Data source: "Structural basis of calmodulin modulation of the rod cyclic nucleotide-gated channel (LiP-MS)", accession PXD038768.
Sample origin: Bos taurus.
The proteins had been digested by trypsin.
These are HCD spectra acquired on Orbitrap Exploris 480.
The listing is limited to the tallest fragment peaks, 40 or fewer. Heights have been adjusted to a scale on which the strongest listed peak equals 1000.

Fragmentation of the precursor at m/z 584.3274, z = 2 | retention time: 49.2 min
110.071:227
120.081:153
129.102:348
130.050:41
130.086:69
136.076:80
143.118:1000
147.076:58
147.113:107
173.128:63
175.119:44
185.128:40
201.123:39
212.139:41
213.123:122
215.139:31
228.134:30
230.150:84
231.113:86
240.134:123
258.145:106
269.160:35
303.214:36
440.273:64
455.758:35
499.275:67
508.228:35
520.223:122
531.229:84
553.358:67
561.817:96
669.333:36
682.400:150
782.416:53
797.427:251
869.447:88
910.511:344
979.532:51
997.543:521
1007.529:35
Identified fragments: immonium H 110.07; y_1-H2O+ 129.10; y_1-NH3+ 130.09; a_1+ 143.12; y_1+ 147.11; internal SL-CO 173.13; internal SL 201.12; a_2+ 230.15; b_2-H2O+ 240.13; b_2+ 258.15; y_2+ 303.21; y_3+ 440.27; y_7++ 455.76; y_8++ 499.28; y_4+ 553.36; y_5+ 682.40; y_6+ 797.43; y_7+ 910.51; y_8-H2O+ 979.53; y_8+ 997.54
Peptide call: [Carbamidomethyl]-LSLDELHRK
How sure: medium
Measured neutral mass: 1166.640 Da